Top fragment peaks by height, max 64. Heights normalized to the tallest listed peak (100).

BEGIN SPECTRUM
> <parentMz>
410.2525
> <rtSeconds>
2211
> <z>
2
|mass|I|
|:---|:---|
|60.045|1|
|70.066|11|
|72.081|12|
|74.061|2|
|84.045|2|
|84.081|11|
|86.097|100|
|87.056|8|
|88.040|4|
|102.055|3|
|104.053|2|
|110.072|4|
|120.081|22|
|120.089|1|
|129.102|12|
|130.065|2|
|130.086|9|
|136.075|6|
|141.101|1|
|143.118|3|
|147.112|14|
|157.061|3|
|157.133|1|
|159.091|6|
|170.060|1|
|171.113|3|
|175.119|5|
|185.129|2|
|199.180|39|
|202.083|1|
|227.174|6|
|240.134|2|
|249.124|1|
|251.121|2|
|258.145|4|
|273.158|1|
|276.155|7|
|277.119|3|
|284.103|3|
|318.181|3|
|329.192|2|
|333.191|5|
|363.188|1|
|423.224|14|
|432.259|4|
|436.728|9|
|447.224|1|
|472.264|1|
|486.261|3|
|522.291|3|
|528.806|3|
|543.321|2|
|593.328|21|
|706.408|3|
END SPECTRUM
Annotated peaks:
147.112 → y1 +K
522.291 → y4 +DFI
593.328 → y5 +A
706.408 → y6 +I
227.174 → b2 +LI
129.102 → y1-H2O
130.086 → y1-NH3
199.180 → a2
157.133 → IA-CO internal
185.129 → IA internal
447.224 → IADF internal
84.081 → K-NH3 immonium
86.097 → L/I immonium
88.040 → D immonium
120.081 → F immonium
Putative peptide: LIADFIK [65%]; else LLFEVAK [25%]
The evidence is split between these peptides.
Measured neutral mass: 818.490 Da

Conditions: This sample is of Toxoplasma gondii GT1 origin. Toxoplasma gondii tachyzoites with the rhoptry kinase RON13 knocked down were compared with parental parasites. RON4 was immunoprecipitated and analysed by mass spectrometry to study the RON complex. The study aims to show how RON13 affects phosphorylation and invasion. Digestion: trypsin. Instrument for these spectra: Q Exactive Plus.